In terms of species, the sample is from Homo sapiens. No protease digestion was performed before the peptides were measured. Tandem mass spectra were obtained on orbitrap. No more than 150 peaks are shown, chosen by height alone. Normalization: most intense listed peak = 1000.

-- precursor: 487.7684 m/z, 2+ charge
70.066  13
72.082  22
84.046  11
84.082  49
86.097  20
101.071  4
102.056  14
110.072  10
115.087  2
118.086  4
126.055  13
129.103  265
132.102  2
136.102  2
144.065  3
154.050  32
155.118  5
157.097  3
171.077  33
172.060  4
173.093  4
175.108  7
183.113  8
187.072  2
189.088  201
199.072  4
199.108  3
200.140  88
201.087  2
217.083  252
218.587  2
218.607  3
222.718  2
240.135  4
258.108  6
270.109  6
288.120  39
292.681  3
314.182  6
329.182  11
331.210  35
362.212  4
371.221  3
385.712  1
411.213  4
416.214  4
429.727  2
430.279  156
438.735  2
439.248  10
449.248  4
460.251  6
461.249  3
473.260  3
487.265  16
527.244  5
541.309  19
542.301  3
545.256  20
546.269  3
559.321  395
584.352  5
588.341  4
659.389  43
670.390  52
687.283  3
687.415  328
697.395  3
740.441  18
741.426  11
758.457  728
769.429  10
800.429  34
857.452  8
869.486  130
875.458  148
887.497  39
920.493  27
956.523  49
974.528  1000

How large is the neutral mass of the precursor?
973.522 Da. Working: subtract the proton mass 1.00728 from the m/z, then multiply by 2.

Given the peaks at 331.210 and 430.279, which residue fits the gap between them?
They sit 99.069 apart, and that matches valine (V) (residue mass 99.068).

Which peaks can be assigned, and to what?
118.086 y1 +V, 175.108 y2 +G, 331.210 y3 +R, 430.279 y4 +V, 559.321 y5 +E, 687.415 y6 +K, 758.457 y7 +A, 887.497 y8 +E, 217.083 b2 +SE, 288.120 b3 +A, 416.214 b4 +K, 545.256 b5 +E, 800.429 b7 +VR, 857.452 b8 +G, 157.097 y2-H2O, 314.182 y3-NH3, 541.309 y5-H2O, 670.390 y6-NH3, 740.441 y7-H2O, 741.426 y7-NH3, 371.221 y7-NH3++, 869.486 y8-H2O, 199.072 b2-H2O, 270.109 b3-H2O, 527.244 b5-H2O, 189.088 a2, 974.528 p, 173.093 int. EA-CO, 200.140 int. AK, 201.087 int. EA, 329.182 int. EAK, 72.082 V immonium, 84.046 E-H2O immonium, 84.082 K-NH3 immonium, 102.056 E immonium

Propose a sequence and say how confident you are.
SEAKEVRGV
Posterior probability: 0.99
Also possible: nothing close